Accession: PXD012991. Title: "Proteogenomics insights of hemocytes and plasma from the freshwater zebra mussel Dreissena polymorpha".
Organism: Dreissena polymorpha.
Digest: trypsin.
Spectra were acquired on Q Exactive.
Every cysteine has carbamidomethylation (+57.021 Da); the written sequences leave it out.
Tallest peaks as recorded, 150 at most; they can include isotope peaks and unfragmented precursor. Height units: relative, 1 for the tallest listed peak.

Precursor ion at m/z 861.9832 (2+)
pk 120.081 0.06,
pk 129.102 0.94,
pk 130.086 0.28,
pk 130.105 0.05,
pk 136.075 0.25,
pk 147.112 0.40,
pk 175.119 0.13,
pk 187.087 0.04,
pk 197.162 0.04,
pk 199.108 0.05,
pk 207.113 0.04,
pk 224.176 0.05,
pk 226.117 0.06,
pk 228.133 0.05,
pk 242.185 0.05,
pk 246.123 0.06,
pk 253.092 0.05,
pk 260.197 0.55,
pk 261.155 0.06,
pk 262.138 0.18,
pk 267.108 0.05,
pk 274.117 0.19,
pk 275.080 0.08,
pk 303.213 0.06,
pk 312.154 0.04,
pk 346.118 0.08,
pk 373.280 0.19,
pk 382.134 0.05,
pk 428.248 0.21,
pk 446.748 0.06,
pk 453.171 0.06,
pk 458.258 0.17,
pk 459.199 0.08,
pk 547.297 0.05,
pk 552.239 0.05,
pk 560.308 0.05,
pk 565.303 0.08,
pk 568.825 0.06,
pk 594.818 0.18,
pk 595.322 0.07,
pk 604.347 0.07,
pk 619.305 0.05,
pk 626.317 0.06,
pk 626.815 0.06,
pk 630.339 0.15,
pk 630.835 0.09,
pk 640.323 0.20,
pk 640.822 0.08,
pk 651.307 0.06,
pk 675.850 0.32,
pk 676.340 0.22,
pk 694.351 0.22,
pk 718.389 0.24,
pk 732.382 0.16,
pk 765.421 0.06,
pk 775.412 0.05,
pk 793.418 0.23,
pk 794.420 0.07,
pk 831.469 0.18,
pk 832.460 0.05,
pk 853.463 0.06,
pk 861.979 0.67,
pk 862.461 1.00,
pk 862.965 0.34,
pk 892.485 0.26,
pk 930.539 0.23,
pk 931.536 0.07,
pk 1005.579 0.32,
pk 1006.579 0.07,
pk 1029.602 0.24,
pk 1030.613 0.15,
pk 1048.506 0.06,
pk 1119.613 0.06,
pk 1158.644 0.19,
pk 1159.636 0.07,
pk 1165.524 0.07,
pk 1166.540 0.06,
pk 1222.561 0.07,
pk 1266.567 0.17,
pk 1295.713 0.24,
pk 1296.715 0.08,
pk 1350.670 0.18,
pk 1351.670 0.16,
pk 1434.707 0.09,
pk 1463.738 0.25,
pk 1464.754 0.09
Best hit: KLADHEVVINCAILK, 0.99
PTMs: only the fixed ones | Formula: C76H131N21O22S | Theoretical neutral mass: 1721.9498 Da | Precursor mass error: +1.2 ppm | Intensity explained: 68% | Backbone bonds with an ion: 12 of 14 | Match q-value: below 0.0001 | Order not fixed by the main ion series: K1-L2, A3-D4
Assigned peaks:
y_1-H2O+ 129.10
y_1-NH3+ 130.09
y_1-H2O+ isotope 130.11
y_1+ 147.11
b_2-H2O+ 224.18
int IN 228.13
b_2+ 242.19
int DH 253.09
y_2+ 260.20
int HE 267.11
int NC 275.08
int NCA 346.12
y_3+ 373.28
int DHE 382.13
b_4+ 428.25
b_8++ 446.75
int ADHE 453.17
int INCA 459.20
b_5-H2O+ 547.30
b_10++ 560.31
b_5+ 565.30
y_5+ 604.35
b_11++ 640.32
b_11++ isotope 640.82
b_12++ 675.85
b_6-H2O+ 676.34
b_6+ 694.35
y_6+ 718.39
b_13++ 732.38
a_7+ 765.42
b_7-H2O+ 775.41
b_7+ 793.42
b_7+ isotope 794.42
y_7+ 831.47
prec-NH3++ 853.46
prec++ 861.98
b_8+ 892.49
y_8+ 930.54
y_8+ isotope 931.54
b_9+ 1005.58
b_9+ isotope 1006.58
y_9+ 1029.60
y_9+ isotope 1030.61
b_10+ 1119.61
y_10+ 1158.64
y_11+ 1295.71
y_11+ isotope 1296.72
b_12+ 1350.67
b_12+ isotope 1351.67
b_13+ 1463.74
b_13+ isotope 1464.75